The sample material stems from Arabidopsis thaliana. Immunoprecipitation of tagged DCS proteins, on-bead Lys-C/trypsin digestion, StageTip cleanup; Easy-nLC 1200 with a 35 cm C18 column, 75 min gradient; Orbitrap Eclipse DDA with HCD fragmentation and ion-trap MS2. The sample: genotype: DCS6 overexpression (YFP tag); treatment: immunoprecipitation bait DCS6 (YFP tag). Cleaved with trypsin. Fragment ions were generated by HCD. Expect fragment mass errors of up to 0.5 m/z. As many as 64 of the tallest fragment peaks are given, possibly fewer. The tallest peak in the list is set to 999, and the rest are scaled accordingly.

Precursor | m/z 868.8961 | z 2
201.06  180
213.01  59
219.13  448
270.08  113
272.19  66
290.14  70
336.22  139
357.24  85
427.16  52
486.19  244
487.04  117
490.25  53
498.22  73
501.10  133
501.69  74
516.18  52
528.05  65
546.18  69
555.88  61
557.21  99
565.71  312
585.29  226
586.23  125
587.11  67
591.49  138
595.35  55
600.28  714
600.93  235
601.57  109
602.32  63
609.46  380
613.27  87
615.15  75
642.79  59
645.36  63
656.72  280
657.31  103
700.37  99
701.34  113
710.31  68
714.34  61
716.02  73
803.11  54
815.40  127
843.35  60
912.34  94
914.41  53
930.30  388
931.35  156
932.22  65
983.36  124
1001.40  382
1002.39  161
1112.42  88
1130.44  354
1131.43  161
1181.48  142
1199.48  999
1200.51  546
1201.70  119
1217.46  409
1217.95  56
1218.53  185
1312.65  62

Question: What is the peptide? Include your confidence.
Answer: SPTAEVDDDAESLAFAV
Probability: 98%

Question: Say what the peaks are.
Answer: 336.22 [y3]; 357.24 [b4]; 486.19 [b5]; 557.21 [a6]; 585.29 [b6]; 700.37 [b7]; 815.40 [b8]; 912.34 [b9-H2O]; 930.30 [b9]; 931.35 [b9 iso1]; 983.36 [b10-H2O]; 1001.40 [b10]; 1002.39 [b10 iso1]; 1112.42 [b11-H2O]; 1130.44 [b11]; 1131.43 [b11 iso1]; 1199.48 [b12-H2O]; 1200.51 [b12-H2O iso1]; 1217.46 [b12]; 1312.65 [b13-H2O]

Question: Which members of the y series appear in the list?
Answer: y3.

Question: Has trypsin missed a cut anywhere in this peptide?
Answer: None present.

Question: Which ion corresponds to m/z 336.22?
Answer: Peak m/z 336.22 -> y3: the last 3 residues (FAV), charge 1+.

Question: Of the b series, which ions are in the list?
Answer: b4, b5, b6, b7, b8, b9, b10, b11 and b12.